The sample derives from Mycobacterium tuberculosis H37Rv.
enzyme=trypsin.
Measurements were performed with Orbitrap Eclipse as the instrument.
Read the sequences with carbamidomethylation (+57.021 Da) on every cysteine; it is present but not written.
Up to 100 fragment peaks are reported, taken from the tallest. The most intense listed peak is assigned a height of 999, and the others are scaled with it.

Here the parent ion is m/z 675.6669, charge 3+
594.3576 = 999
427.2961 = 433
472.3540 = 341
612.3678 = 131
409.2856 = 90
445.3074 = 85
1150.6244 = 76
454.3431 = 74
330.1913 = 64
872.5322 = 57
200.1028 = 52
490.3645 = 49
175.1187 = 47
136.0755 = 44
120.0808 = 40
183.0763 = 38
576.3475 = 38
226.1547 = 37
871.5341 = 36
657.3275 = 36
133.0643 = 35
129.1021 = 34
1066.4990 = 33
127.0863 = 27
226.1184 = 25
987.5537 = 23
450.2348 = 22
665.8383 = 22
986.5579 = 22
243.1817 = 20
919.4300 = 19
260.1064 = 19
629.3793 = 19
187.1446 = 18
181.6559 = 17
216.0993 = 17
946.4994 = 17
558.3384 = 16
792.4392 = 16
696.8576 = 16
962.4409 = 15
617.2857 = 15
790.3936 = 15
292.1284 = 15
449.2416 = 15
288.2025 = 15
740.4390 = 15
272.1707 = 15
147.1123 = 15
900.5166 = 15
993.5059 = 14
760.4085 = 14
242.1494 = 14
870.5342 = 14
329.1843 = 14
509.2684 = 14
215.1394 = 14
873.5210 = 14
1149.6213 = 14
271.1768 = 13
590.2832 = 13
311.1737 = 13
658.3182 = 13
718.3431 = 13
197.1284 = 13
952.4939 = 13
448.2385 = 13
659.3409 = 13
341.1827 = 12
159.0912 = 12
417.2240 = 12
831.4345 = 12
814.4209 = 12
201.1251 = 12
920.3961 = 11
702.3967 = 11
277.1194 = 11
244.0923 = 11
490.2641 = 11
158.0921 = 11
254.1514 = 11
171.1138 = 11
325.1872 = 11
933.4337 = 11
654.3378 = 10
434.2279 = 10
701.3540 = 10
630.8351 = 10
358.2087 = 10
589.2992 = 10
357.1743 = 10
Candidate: RPYPPFM(+15.99)TSTLQQEASR, probability 0.90
Molecular formula: C88H137N25O28S | Precursor error: +0.2 ppm | Share of listed intensity explained: 6% | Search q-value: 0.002 | Protein: DNA topoisomerase 1 (topA, P9WG49) | Species: Mycobacterium tuberculosis | Precursor neutral mass: 2023.979 Da | Order taken from the database: R1-Y3, P4-T10, Q13-S16
Identified fragments: Imm-F 120.0808, Imm-Y 136.0755, y1-NH3+ 158.0921, y1+ 175.1187, b3+ 417.2240, y5+ 590.2832, b11++ 654.3378, y6+ 718.3431, y7-NH3+ 814.4209, y7+ 831.4345